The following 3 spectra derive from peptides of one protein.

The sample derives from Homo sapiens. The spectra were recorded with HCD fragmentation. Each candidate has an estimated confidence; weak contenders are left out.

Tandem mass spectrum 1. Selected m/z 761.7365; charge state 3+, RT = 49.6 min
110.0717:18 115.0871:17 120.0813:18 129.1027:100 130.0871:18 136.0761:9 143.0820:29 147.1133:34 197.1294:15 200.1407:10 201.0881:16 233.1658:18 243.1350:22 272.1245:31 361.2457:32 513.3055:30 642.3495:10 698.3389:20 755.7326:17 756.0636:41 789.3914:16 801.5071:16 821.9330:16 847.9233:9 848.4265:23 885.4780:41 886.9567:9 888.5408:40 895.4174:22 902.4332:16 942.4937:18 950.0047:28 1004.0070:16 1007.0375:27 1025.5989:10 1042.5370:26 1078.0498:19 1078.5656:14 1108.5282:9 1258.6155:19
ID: KAAELEMELNEHSLVIDTLK - 99%
Assignments:
* 110.0717 = immonium H
* 115.0871 = internal AA-CO
* 129.1027 = y1-H2O
* 130.0871 = y1-NH3
* 143.0820 = internal AA
* 147.1133 = y1
* 200.1407 = b2
* 201.0881 = internal AE
* 243.1350 = internal EL
* 272.1245 = internal AAE
* 361.2457 = y3
* 513.3055 = b5
* 642.3495 = b6
* 698.3389 = b12++
* 755.7326 = precursor-H2O+++
* 756.0636 = precursor-NH3+++
* 789.3914 = b14-H2O++
* 801.5071 = y7
* 847.9233 = b15++
* 888.5408 = y8
* 902.4332 = b8
* 942.4937 = y16++
* 1004.0070 = b18-NH3++
* 1025.5989 = y9
* 1042.5370 = y18++
* 1078.0498 = y19++
* 1258.6155 = b11

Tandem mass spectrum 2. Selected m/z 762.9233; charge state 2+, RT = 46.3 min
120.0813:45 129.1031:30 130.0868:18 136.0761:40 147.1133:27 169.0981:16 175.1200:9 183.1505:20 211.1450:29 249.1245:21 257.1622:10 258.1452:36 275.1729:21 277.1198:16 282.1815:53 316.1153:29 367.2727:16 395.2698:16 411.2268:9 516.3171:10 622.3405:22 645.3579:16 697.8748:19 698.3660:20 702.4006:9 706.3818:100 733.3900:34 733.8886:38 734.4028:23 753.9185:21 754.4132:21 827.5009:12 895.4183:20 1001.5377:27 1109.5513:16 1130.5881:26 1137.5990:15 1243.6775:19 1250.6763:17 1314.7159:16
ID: LPALENNKEQIQK - 99%
Assignments:
* 129.1031 = y1-H2O
* 130.0868 = y1-NH3
* 147.1133 = y1
* 169.0981 = internal PA
* 183.1505 = a2
* 211.1450 = b2
* 257.1622 = y2-H2O
* 258.1452 = y2-NH3
* 275.1729 = y2
* 282.1815 = b3
* 367.2727 = a4
* 395.2698 = b4
* 411.2268 = internal PALE
* 516.3171 = y4
* 622.3405 = y10++
* 645.3579 = y5
* 697.8748 = y12-NH3++
* 706.3818 = y12++
* 753.9185 = precursor-H2O++
* 754.4132 = precursor-NH3++
* 1001.5377 = y8
* 1130.5881 = y9
* 1137.5990 = b10
* 1243.6775 = y10
* 1250.6763 = b11
* 1314.7159 = y11

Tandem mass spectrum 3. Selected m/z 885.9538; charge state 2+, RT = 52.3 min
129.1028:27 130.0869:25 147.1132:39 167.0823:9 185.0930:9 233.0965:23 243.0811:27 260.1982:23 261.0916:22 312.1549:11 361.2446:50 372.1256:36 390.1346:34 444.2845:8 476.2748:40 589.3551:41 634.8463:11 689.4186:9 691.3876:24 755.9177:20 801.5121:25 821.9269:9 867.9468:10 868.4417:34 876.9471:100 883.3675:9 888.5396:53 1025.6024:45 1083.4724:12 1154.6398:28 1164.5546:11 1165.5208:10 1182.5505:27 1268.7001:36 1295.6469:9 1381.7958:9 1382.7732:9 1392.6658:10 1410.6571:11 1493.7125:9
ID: EMELNEHSLVIDTLK - 99%
Assignments:
* 129.1028 = y1-H2O
* 130.0869 = y1-NH3
* 147.1132 = y1
* 233.0965 = a2
* 243.0811 = b2-H2O
* 260.1982 = y2
* 261.0916 = b2
* 361.2446 = y3
* 372.1256 = b3-H2O
* 390.1346 = b3
* 476.2748 = y4
* 589.3551 = y5
* 634.8463 = y11++
* 691.3876 = y12++
* 755.9177 = y13++
* 801.5121 = y7
* 876.9471 = precursor-H2O++
* 883.3675 = b7
* 888.5396 = y8
* 1025.6024 = y9
* 1083.4724 = b9
* 1154.6398 = y10
* 1164.5546 = b10-H2O
* 1165.5208 = b10-NH3
* 1182.5505 = b10
* 1268.7001 = y11
* 1295.6469 = b11
* 1381.7958 = y12
* 1392.6658 = b12-H2O
* 1410.6571 = b12
* 1493.7125 = b13-H2O

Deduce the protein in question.
Prefoldin subunit 2 (PFDN2, Q9UHV9).

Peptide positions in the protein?
KAAELEMELNEHSLVIDTLK (43-62), EMELNEHSLVIDTLK (48-62), LPALENNKEQIQK (87-99).

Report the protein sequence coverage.
Sequence coverage: 33/154 residues, 21%.